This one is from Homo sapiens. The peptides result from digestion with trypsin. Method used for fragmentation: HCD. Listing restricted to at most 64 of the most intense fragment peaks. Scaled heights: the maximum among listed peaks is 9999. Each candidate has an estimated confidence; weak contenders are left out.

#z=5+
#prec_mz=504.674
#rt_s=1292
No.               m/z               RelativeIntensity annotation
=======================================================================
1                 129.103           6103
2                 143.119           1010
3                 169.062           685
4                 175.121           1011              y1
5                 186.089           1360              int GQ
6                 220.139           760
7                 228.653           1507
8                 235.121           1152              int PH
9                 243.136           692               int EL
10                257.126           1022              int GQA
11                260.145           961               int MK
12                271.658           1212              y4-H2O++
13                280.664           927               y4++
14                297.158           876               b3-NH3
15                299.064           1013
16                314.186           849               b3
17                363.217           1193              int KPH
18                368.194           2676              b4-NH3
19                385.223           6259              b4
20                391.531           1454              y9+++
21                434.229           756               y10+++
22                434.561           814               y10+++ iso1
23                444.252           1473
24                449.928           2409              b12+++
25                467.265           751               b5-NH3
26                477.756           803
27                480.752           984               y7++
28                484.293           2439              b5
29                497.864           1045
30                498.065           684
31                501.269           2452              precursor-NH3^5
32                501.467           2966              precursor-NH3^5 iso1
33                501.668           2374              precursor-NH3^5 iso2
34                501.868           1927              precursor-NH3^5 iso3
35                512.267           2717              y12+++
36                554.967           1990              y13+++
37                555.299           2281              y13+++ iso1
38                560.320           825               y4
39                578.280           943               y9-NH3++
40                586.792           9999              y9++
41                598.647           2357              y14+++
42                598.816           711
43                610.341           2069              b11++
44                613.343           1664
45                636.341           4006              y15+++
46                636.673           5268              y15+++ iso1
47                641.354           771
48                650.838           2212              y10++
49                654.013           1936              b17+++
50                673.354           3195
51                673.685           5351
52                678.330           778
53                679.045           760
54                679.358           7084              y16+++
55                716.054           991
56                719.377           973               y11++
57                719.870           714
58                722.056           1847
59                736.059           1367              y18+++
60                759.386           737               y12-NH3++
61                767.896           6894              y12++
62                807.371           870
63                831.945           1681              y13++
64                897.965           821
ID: KGQAVELMKPHKPDREDEKQR
How sure: 99%
Alternative assignments: none
Chemical formula: C106H179N35O34S
Theoretical neutral mass: 2518.3074 Da
Matched intensity: 74%
Backbone bonds with an ion: 13 of 20
From protein: Protein phosphatase 1E (PPM1E, Q8WY54)
Residues: 357-377
Order not fixed by the main ion series: K1-Q3, P13-D14, R15-D17, E18-Q20